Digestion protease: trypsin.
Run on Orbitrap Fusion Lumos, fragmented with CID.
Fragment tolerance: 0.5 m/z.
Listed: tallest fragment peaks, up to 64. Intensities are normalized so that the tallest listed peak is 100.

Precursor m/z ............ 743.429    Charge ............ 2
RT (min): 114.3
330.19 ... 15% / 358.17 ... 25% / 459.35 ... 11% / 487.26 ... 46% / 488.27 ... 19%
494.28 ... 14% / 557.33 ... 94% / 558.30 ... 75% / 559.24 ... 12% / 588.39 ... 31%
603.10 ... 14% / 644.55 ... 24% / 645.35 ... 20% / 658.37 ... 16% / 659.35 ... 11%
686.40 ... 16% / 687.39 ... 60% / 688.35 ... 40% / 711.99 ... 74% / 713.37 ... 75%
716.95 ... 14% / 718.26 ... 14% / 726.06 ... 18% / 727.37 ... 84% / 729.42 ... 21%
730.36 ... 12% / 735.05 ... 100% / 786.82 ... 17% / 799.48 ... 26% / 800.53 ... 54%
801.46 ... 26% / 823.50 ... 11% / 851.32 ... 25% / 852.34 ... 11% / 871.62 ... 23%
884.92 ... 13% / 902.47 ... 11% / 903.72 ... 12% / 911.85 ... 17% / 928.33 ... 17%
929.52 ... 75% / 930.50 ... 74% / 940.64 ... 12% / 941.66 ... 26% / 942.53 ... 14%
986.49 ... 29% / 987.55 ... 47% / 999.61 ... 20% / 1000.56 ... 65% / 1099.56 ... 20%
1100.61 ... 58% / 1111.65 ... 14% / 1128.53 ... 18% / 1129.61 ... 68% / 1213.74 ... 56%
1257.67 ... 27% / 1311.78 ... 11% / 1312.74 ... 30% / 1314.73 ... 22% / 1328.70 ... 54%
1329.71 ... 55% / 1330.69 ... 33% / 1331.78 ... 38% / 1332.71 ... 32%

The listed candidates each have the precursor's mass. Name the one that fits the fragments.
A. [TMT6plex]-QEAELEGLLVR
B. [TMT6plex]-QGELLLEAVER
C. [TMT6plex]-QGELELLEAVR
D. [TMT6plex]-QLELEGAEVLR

The answer is A, [TMT6plex]-QEAELEGLLVR. Matched b and y ions stand at 15 for A, 5 for B, 5 for C and 6 for D.

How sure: firm
Annotation: 330.19 is a(1), 358.17 is b(1), 459.35 is a(2), 487.26 is b(2), 488.27 is b(2) isotope, 557.33 is y(5), 686.40 is y(6), 687.39 is b(4), 799.48 is y(7), 800.53 is b(5), 801.46 is b(5) isotope, 929.52 is b(6), 986.49 is b(7), 999.61 is y(9), 1099.56 is b(8), 1128.53 is y(10), 1311.78 is b(10)